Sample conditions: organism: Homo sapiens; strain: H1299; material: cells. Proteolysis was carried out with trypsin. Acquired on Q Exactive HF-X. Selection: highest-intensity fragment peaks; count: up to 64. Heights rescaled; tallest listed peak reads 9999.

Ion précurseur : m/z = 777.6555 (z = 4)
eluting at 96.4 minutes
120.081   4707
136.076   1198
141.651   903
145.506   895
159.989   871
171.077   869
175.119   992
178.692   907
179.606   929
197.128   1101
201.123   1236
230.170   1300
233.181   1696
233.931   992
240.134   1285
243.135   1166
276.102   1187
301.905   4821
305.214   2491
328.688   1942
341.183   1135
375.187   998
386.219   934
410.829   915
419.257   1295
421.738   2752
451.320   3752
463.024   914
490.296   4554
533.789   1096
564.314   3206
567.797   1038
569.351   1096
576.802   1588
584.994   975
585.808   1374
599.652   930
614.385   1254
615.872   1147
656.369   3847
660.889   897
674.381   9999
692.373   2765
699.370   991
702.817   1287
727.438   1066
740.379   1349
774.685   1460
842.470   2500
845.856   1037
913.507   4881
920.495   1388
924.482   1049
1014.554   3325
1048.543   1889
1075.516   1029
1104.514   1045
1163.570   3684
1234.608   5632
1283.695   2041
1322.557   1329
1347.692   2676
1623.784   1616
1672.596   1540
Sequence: (+304.21)-NAPSPAATSSIAISGMIADEVQQRFEL
Match probability: 0.90
Chemical formula: C128[13C]7H220N34[15N]2O45S; Intensity explained: 53%; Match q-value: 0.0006
Annotated peaks:
120.081   4707 "Imm-F"
136.076   1198 "?"
141.651   903 "?"
145.506   895 "?"
159.989   871 "?"
171.077   869 "?"
175.119   992 "?"
178.692   907 "?"
179.606   929 "?"
197.128   1101 "?"
201.123   1236 "int SI"
230.170   1300 "?"
233.181   1696 "?"
233.931   992 "?"
240.134   1285 "int PAA"
243.135   1166 "y2-H2O"
276.102   1187 "int SGM"
301.905   4821 "?"
305.214   2491 "cleaved tag"
328.688   1942 "?"
341.183   1135 "int PAAT"
375.187   998 "?"
386.219   934 "?"
410.829   915 "?"
419.257   1295 "b1"
421.738   2752 "?"
451.320   3752 "?"
463.024   914 "?"
490.296   4554 "b2"
533.789   1096 "?"
564.314   3206 "y4"
567.797   1038 "?"
569.351   1096 "?"
576.802   1588 "?"
584.994   975 "?"
585.808   1374 "?"
599.652   930 "?"
614.385   1254 "?"
615.872   1147 "?"
656.369   3847 "b4-H2O"
660.889   897 "?"
674.381   9999 "b4"
692.373   2765 "y5"
699.370   991 "?"
702.817   1287 "?"
727.438   1066 "?"
740.379   1349 "?"
774.685   1460 "?"
842.470   2500 "b6"
845.856   1037 "?"
913.507   4881 "b7"
920.495   1388 "?"
924.482   1049 "?"
1014.554   3325 "b8"
1048.543   1889 "y8"
1075.516   1029 "?"
1104.514   1045 "?"
1163.570   3684 "y9"
1234.608   5632 "y10"
1283.695   2041 "b11-H2O"
1322.557   1329 "?"
1347.692   2676 "y11"
1623.784   1616 "?"
1672.596   1540 "?"